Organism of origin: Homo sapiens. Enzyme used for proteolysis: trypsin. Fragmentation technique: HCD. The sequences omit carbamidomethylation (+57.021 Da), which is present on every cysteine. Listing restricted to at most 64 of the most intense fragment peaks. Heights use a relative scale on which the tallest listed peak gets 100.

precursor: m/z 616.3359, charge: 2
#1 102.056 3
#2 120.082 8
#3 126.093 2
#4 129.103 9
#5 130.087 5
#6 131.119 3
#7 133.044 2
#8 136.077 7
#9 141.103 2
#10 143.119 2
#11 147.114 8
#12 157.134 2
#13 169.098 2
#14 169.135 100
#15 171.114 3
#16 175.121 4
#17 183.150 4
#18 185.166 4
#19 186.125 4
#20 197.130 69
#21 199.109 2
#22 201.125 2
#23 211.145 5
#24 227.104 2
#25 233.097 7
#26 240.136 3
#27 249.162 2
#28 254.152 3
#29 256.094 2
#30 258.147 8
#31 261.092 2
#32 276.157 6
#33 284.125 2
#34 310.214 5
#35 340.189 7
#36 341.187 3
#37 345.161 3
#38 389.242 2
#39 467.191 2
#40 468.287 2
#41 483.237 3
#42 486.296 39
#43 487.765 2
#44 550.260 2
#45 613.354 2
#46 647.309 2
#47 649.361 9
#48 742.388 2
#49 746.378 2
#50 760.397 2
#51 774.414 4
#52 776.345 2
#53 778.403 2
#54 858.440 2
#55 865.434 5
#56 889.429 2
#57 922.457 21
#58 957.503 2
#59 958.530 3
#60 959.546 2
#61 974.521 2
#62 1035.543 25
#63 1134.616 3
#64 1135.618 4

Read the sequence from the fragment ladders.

Neutral precursor mass: 1230.657 Da, from m/z 616.3359 at charge 2+.

Stepping through the y ions from the C-terminus, beginning from water plus a proton (19.018):
y1 147.114: +128.096 = K
y2 276.157: +129.043 = E
y3 389.242: +113.085 = L/I
y4 486.296: +97.054 = P
y5 649.361: +163.065 = Y
y6 778.403: +129.042 = maybe E
y7 865.434: +87.031 = S
y8 922.457: +57.023 = G
y9 1035.543: +113.086 = L/I
y10 1134.616: +99.073 = V
From the end of the y ladder to the whole peptide (MH+): 97.05 = P

Series: b; read from: N-terminus; start: a proton (1.007):
b2 197.130: +196.123 = a gap consistent with P + V
b3 310.214: +113.084 = L/I
b? 746.378: +436.164 = an unresolved gap

The steps fix PVLGS<129.042>YPLEK, where a mass stands for residues that they leave open. Mass does not tell L from I, so L stands for either.

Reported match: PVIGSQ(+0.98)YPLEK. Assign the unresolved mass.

Q(+0.98) accounts for the 129.042 gap (calc. 129.043).
Calculated mass 1230.650 Da; observed 1230.657 Da.

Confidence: confident, 99%
Annotated peaks: 147.11 y1, 276.16 y2, 389.24 y3, 486.30 y4, 649.36 y5, 778.40 y6, 865.43 y7, 922.46 y8, 1035.54 y9, 1134.62 y10, 197.13 b2, 310.21 b3, 746.38 b7, 129.10 y1-H2O, 130.09 y1-NH3, 258.15 y2-H2O, 468.29 y4-H2O, 760.40 y6-H2O, 169.14 a2, 143.12 IG-CO internal, 171.11 IG internal, 183.15 PL-CO internal, 211.15 PL internal, 340.19 PLE internal, 102.06 imm. E, 136.08 imm. Y, 1135.62 y10 M+1